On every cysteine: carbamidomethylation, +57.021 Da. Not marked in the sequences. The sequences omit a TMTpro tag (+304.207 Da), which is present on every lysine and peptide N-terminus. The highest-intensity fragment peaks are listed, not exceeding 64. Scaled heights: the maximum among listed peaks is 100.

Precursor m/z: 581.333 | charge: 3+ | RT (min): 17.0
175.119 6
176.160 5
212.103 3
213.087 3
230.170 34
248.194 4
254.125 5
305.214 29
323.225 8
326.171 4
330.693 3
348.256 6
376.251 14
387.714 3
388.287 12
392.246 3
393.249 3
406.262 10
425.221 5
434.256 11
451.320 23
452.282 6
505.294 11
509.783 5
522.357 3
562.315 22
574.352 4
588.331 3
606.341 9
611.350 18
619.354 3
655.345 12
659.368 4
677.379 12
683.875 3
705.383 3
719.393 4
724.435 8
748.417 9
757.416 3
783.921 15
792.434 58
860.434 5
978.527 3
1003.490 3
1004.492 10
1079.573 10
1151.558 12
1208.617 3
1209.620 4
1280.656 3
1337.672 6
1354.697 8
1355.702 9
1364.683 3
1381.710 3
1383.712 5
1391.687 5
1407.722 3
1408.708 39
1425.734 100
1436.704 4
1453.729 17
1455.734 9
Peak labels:
451.320	y1 +K
611.350	y2 +C
724.435	y3 +I
619.354	y8(2+)
683.875	y9(2+) +E
376.251	b1 +A
505.294	b2 +E
606.341	b3 +T
677.379	b4 +A
748.417	b5 +A
509.783	b7(2+) +NR
588.331	b3-H2O
659.368	b4-H2O
348.256	a1
305.214	tag ion
Best candidate: AETAANRICK
Confidence: 0.99
Modifications: only the fixed ones | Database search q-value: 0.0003 | Observed mass: 1740.977 Da

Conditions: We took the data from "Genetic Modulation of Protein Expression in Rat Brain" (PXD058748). Biological source: Rattus norvegicus. Experimental condition: material: whole brain. Proteolysis was carried out with trypsin. The peptide ions were fragmented by HCD; the mass spectrometer was Orbitrap Fusion.